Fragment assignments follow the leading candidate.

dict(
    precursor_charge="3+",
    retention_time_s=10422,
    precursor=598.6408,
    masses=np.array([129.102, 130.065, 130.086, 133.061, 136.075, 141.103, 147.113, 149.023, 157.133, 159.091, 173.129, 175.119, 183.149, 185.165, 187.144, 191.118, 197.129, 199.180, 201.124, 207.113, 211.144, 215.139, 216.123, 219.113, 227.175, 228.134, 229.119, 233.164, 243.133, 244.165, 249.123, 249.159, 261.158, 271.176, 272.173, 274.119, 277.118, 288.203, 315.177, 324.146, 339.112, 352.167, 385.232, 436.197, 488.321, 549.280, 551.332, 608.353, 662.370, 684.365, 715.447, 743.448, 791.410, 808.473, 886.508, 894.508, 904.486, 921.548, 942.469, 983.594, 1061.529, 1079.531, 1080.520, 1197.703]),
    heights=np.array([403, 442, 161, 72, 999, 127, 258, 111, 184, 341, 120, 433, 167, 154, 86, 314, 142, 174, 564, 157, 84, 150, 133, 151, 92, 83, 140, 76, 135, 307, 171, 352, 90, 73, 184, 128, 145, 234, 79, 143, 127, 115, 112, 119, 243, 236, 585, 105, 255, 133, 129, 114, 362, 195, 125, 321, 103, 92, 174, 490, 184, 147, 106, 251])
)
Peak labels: y1 (175.12), y2 (288.20), y4 (488.32), y6 (715.45), b2 (229.12), y2-NH3 (271.18), a2 (201.12), immonium Y (136.08), immonium W (159.09)
Peptide call: DLYTSDPTWNIISLR
Probability correct: 90%
PTMs: none
Theoretical neutral mass: 1792.8996 Da
Explained intensity: 24%
Source protein: UDP-glucose 4-epimerase (G4VEM1)
Protein's organism: Schistosoma mansoni
Neutral mass: 1792.901 Da
Order not fixed by the main ion series: D1-L2, Y3-W9, N10-I11, I12-S13

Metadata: Species: Schistosoma mansoni. Sample conditions: material: male head; time: adult, 45 days after mouse infection; sex: male. Enzyme: trypsin.